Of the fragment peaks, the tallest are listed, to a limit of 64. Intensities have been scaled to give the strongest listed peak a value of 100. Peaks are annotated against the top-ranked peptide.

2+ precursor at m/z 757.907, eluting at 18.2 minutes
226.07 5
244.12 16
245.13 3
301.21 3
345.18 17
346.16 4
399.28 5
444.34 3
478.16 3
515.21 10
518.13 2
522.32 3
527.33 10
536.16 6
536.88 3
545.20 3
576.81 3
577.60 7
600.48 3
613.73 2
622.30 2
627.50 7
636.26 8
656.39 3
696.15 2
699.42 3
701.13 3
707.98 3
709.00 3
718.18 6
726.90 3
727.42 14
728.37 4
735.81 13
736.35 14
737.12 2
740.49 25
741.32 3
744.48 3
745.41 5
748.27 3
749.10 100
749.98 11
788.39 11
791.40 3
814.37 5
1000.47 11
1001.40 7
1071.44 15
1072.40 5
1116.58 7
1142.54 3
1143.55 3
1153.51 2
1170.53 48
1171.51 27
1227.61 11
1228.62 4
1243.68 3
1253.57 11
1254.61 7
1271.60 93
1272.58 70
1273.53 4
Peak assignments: y2 at 244.12, y3 at 345.18, y5 at 515.21, y7 at 788.39, y10 at 1116.58, b4 at 399.28, b5 at 527.33, b7 at 727.42, b8 at 814.37, b9 at 1000.47, b10 at 1071.44, b11 at 1170.53, b12 at 1271.60, b12^2+ at 636.26, b11-NH3 at 1153.51, b12-H2O at 1253.57, a11 at 1142.54, parent-H2O^2+ at 749.10, b7 isotope at 728.37, b9 isotope at 1001.40, b10 isotope at 1072.40, b11 isotope at 1171.51
Putative peptide: ANGRQTVSWAVTPK (very high, 99%)
Modifications: none
Elemental formula: C66H107N21O20
Calculated mass: 1513.8001 Da
Matched intensity: 61%
Bond coverage: 8 of 13
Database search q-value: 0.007
Protein match: Alpha-2-macroglobulin (A2M, P01023)
Protein positions: 850-863
Taxon: Homo sapiens
Observed mass: 1513.799 Da
Order not shown by the fragments: A1-R4, T6-V7, P13-K14

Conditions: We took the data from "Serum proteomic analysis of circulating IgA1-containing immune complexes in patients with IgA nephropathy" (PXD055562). Species: Homo sapiens. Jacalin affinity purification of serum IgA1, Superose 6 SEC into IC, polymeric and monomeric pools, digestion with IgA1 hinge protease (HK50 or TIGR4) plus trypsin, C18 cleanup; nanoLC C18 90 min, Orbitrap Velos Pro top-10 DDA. Sample conditions: material: blood serum; extract: polymeric IgA1 fraction. Digested with trypsin. Source instrument: LTQ Orbitrap Velos. Fragment masses are of low resolution, good to about 0.5 m/z.